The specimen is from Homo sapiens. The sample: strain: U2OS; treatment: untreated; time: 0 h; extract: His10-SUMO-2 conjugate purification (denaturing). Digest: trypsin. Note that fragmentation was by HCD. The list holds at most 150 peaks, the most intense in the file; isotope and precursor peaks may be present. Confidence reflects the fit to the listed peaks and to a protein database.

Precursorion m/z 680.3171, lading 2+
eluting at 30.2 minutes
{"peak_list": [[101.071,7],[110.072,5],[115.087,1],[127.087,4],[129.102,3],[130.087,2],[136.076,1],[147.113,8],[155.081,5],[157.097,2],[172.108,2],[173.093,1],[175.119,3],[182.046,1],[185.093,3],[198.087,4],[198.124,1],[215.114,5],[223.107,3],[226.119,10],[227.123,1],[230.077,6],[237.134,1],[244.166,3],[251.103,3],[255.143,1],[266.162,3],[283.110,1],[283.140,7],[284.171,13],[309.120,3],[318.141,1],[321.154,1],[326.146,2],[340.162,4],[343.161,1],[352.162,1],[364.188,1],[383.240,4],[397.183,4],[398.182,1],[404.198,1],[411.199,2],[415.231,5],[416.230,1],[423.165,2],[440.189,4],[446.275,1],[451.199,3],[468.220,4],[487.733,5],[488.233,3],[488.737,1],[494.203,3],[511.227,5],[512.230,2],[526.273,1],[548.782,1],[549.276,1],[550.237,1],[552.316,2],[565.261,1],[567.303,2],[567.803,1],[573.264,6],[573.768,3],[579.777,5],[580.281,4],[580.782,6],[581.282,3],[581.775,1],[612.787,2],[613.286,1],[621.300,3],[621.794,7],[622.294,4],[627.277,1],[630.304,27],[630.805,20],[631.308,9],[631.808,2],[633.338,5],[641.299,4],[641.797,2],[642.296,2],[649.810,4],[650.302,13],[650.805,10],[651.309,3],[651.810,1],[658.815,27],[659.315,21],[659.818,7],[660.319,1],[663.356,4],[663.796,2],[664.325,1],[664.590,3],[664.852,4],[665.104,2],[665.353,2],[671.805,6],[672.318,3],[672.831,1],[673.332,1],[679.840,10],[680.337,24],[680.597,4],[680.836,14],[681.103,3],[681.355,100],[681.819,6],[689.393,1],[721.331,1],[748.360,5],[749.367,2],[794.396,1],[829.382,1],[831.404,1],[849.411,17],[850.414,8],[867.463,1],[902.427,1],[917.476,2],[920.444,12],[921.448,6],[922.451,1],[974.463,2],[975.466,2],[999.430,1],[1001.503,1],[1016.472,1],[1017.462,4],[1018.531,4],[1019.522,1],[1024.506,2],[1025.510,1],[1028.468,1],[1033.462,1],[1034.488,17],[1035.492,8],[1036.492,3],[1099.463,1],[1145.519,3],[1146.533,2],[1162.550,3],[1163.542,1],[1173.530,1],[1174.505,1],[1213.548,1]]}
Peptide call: (carb)-GPQNATDSYVHK (99%)
Modified residues: carbamylation on the N-terminus
Calculated mass: 1358.6215 Da
Order not shown by the fragments: S8-Y9
What each peak is:
101.07 → immonium Q
110.07 → immonium H
129.10 → y1-18
130.09 → y1-17
136.08 → immonium Y
147.11 → y1
155.08 → internal-AT-18
173.09 → internal-AT
198.09 → b2
198.12 → internal-PQ-28
223.11 → internal-SY-28
226.12 → internal-PQ
227.12 → internal-PQ isotope
237.13 → internal-VH
251.10 → internal-SY
266.16 → y2-18
284.17 → y2
309.12 → b3-17
326.15 → b3
340.16 → internal-PQN
383.24 → y3
411.20 → internal-PQNA
423.17 → b4-17
440.19 → b4
494.20 → b5-17
511.23 → b5
512.23 → b5 isotope
573.26 → y10-17^2+
573.77 → y10-17^2+ isotope
581.78 → y10^2+
621.30 → y11-18^2+
621.79 → y11-17^2+
622.29 → y11-17^2+ isotope
627.28 → internal-PQNATD
630.30 → y11^2+
630.81 → y11^2+ isotope
631.31 → y11^2+ 2nd isotope
631.81 → y11^2+ 3rd isotope
633.34 → y5
671.81 → parent-17^2+
748.36 → y6
749.37 → y6 isotope
831.40 → y7-18
849.41 → y7
850.41 → y7 isotope
920.44 → y8
921.45 → y8 isotope
922.45 → y8 2nd isotope
1016.47 → y9-18
1017.46 → y9-17
1034.49 → y9
1035.49 → y9 isotope
1036.49 → y9 2nd isotope
1145.52 → y10-17
1162.55 → y10